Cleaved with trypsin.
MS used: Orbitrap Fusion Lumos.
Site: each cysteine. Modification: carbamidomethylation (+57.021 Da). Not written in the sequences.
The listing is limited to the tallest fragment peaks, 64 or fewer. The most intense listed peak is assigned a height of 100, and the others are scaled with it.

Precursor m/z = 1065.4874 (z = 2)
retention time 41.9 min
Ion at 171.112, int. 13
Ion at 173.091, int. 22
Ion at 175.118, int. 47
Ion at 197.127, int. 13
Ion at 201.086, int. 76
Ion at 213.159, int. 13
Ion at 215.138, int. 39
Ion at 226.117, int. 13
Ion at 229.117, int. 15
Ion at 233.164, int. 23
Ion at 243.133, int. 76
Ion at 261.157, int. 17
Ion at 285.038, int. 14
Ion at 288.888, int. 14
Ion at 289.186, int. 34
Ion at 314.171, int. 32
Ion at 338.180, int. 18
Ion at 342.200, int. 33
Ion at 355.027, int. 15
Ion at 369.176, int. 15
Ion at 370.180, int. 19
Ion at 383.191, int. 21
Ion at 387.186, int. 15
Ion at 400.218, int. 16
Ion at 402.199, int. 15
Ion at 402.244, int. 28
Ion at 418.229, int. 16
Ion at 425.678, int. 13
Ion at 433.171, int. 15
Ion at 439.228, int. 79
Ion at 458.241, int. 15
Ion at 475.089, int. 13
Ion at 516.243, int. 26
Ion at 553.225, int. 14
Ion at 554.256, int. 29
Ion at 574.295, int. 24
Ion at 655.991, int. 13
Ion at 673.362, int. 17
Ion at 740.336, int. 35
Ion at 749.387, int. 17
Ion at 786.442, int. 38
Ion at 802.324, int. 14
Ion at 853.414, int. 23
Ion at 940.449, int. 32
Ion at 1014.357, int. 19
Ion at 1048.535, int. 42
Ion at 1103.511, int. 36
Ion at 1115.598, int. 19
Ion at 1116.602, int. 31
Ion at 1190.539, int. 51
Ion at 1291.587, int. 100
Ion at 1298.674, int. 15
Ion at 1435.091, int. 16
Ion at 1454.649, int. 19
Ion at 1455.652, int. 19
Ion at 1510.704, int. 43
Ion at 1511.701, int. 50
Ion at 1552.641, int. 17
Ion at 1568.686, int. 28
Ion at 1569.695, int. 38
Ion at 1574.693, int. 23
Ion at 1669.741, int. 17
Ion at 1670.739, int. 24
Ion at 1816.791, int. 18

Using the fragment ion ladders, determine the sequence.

The precursor is at m/z 1065.4874, its charge is 2+, and its neutral mass is 2128.960 Da.

y ladder from the C-terminus, baseline water + proton = 19.018:
y1 175.118: +156.100 = R
y2 338.180: +163.062 = Y
y3 439.228: +101.048 = T
y4 554.256: +115.028 = D
y5 740.336: +186.080 = W
y6 853.414: +113.078 = L/I
y8 1103.511: +250.097 = possibly S + Y (order not shown)
y10 1291.587: +188.076 = possibly G + M, or S + T (order not shown)
y11 1454.649: +163.062 = Y
y12 1568.686: +114.037 = N
y13 1669.741: +101.055 = T
y14 1816.791: +147.050 = F
From the end of the y ladder to the whole peptide (MH+): 313.18 = an open gap

For the b series, read from the N-terminus and start from a proton (1.007):
b2 201.086: +200.079 = possibly A + E (order not shown)
b3 314.171: +113.085 = L/I
b? 940.449: +626.278 = an open gap
b? 1190.539: +250.090 = possibly S + Y (order not shown)

b 940.449 plus y 1291.587 differs from the neutral mass plus two protons by 101.06 = T
b 940.449 plus y 1103.511 differs from the neutral mass plus two protons by 87.01 = S
b 1190.539 plus y 1103.511 differs from the neutral mass plus two protons by 163.08 = Y
b 1190.539 plus y 853.414 differs from the neutral mass plus two protons by 87.02 = S

Reading, N- to C-terminus: <200.079>LFTNYTSYSLWDTYR (unresolved stretches are given as masses). L = Leu or Ile.

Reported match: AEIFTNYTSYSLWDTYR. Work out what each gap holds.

AE weighs 200.080, for the gap of 200.079.
Whole peptide: calculated 2128.974 Da, measured 2128.960.

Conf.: 0.99
Peak identities: 173.091 a2, 175.118 y1, 201.086 b2, 314.171 b3, 338.180 y2, 439.228 y3, 516.243 internal LWDT, 554.256 y4, 740.336 y5, 853.414 y6, 940.449 b8, 1103.511 y8, 1190.539 b10, 1291.587 y10, 1454.649 y11, 1455.652 y11+i, 1568.686 y12, 1569.695 y12+i, 1669.741 y13, 1670.739 y13+i, 1816.791 y14